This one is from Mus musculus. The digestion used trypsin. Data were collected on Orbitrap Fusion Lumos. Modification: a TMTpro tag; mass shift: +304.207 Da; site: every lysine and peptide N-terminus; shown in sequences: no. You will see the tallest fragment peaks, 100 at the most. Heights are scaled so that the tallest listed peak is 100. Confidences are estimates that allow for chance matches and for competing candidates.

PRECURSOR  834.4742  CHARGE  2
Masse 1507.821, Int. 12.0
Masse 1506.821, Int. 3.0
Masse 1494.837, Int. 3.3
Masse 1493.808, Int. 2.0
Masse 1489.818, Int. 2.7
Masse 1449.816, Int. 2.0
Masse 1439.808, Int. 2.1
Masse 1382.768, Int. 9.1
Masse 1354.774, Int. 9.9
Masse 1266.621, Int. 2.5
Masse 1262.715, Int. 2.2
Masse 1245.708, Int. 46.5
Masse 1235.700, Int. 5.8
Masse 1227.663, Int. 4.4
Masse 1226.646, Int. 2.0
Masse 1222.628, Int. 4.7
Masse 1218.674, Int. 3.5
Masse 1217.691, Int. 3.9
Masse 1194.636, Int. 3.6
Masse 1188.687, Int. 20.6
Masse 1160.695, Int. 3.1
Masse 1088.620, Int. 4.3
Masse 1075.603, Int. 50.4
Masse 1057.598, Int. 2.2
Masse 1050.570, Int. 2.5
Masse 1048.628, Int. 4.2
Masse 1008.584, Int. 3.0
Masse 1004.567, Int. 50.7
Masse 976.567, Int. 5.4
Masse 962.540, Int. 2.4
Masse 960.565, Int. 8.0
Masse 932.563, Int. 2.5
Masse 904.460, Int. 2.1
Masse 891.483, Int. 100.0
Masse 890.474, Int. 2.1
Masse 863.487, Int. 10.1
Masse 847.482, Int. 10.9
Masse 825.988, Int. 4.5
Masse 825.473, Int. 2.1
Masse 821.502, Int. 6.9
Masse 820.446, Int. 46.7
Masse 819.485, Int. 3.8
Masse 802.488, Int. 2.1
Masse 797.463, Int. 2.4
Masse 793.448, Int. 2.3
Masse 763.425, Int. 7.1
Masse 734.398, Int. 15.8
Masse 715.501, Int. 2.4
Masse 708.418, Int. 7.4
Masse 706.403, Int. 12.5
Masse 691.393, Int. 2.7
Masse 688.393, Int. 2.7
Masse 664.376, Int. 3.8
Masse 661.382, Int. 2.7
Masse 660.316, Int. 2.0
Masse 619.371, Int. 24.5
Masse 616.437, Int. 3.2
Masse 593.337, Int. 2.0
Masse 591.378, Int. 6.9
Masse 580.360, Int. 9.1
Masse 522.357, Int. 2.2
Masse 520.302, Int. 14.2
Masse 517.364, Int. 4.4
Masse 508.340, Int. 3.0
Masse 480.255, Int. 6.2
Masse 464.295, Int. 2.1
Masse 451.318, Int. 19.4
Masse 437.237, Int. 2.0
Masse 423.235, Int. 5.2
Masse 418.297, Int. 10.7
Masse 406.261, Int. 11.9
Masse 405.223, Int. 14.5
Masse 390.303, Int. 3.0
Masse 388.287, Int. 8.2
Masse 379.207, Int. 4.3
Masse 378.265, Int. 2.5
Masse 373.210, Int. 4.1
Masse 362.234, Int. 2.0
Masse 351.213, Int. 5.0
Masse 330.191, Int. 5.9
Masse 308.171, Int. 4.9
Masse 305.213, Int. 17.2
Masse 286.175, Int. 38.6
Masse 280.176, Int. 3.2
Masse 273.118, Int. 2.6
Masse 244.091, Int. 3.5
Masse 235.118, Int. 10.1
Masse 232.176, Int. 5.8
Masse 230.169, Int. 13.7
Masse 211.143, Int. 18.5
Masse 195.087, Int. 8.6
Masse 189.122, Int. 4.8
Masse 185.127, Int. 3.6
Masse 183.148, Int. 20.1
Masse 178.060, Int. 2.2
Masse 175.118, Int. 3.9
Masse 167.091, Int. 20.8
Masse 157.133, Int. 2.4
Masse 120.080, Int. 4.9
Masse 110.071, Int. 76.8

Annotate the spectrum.
y2 +LG: 189.122
y3 +P: 286.175
y4 +H: 423.235
y5 +G: 480.255
y6 +L: 593.337
y7 +A: 664.376
y11: 962.540
b1 +T: 406.261
b2 +N: 520.302
b3 +V: 619.371
b4 +S: 706.403
b5 +G: 763.425
b6 +G: 820.446
b7 +A: 891.483
b8 +I: 1004.567
b9 +A: 1075.603
b10 +L: 1188.687
b11 +G: 1245.708
b12 +H: 1382.768
y4-H2O: 405.223
b4-H2O: 688.393
b9-H2O: 1057.598
a1: 378.265
a3: 591.378
a7: 863.487
a8: 976.567
a10: 1160.695
a12: 1354.774
precursor-H2O++: 825.473
int AI-CO: 157.133
int GH-CO: 167.091
int PL-CO: 183.148
int AI: 185.127
int GH: 195.087
int PL: 211.143
int HP: 235.118
int SGGA: 273.118
int LGH: 308.171
int ALGH: 379.207
Imm-H: 110.071
whole tag: 305.213

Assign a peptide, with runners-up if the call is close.
TNVSGGAIALGHPLG
Match confidence: confident

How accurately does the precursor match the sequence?
m/z calculated: 834.4736. Resulting error: +0.7 ppm.

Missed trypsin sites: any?
None.